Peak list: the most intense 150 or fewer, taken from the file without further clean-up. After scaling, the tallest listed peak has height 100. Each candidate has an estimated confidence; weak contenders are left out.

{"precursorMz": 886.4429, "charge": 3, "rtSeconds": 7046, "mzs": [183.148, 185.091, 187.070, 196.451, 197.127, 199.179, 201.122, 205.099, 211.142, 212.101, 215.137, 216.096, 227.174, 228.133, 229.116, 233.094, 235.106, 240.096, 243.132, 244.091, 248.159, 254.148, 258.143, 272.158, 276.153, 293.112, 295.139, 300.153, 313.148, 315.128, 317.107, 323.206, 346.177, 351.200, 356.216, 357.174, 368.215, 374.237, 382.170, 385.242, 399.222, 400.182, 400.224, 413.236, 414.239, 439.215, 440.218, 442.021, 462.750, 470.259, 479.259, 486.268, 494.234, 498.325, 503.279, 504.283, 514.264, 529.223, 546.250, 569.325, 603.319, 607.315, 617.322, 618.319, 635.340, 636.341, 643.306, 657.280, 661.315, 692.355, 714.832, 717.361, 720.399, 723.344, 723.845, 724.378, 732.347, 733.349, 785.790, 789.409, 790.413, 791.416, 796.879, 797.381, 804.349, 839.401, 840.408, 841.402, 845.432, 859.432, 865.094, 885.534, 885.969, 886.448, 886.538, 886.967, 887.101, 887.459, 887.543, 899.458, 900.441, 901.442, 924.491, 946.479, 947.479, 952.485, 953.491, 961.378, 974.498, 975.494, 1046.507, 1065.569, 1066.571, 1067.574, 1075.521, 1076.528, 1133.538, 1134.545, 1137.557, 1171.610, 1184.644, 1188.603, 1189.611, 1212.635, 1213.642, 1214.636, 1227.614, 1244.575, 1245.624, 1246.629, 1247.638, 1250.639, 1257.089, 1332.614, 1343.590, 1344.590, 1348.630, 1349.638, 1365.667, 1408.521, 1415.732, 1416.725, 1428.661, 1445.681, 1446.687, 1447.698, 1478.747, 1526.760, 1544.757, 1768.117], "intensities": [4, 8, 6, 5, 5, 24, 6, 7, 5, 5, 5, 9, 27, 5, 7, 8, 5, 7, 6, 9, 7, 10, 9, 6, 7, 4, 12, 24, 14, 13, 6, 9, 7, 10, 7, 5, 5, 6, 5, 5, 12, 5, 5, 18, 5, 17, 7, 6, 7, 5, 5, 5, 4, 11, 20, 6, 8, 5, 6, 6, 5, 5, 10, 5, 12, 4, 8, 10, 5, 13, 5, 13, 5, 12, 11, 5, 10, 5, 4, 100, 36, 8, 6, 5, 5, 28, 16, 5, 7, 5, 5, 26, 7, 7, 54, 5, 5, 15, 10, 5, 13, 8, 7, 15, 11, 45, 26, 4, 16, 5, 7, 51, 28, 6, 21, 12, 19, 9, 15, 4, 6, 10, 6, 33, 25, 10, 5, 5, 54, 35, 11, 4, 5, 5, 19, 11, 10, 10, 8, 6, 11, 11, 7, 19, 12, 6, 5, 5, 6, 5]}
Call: TMILQHDIIFPSQSEQPGPVYEK
Posterior probability: 0.90
PTMs: none; Calculated monoisotopic mass: 2656.3207 Da; Cleavages seen: 15 of 22; Protein match: Rho GTPase activating protein 4 (ARHGAP4, A0A671UBH8); Residues: 667-689
Assigned peaks: 185.09 = internal PS | 197.13 = internal PV | 199.18 = internal IL-28 | 201.12 = internal DI-28 | 205.10 = a2 | 216.10 = internal SQ | 227.17 = internal IL | 229.12 = internal DI | 233.09 = b2 | 254.15 = internal GPV | 258.14 = y2-18 | 276.15 = y2 | 293.11 = internal YE | 295.14 = internal PSQ-18 | 313.15 = internal PSQ | 346.18 = b3 | 351.20 = internal PGPV | 400.18 = internal PSQS | 439.22 = y3 | 440.22 = y3+i | 479.26 = internal HDII | 486.27 = internal MILQ | 494.23 = internal LQHD | 514.26 = internal PGPVY | 529.22 = internal PSQSE | 617.32 = y5-18 | 635.34 = y5 | 636.34 = y5+i | 643.31 = internal PGPVYE | 657.28 = internal PSQSEQ | 692.36 = y6 | 714.83 = y13-17(2+) | 723.34 = y13(2+) | 723.85 = y13(2+)+i | 724.38 = b6 | 789.41 = y7 | 790.41 = y7+i | 791.42 = y7+2i | 796.88 = y14(2+) | 797.38 = y14(2+)+i | 839.40 = b7 | 840.41 = b7+i | 886.45 = prec(3+) | 899.46 = y8-18 | 900.44 = y8-17 | 901.44 = y8-17+i | 924.49 = a8 | 952.49 = b8 | 953.49 = b8+i | 1046.51 = y9 | 1065.57 = b9 | 1066.57 = b9+i | 1067.57 = b9+2i | 1133.54 = y10 | 1134.55 = y10+i | 1184.64 = a10 | 1212.64 = b10 | 1213.64 = b10+i | 1214.64 = b10+2i | 1244.58 = y11-17 | 1348.63 = y12 | 1349.64 = y12+i | 1428.66 = y13-17 | 1445.68 = y13 | 1446.69 = y13+i | 1447.70 = y13+2i

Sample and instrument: Sample: Sparus aurata. The sample: material: skin mucus; treatment: hypoxia. For digestion, trypsin was used. Acquired on Q Exactive.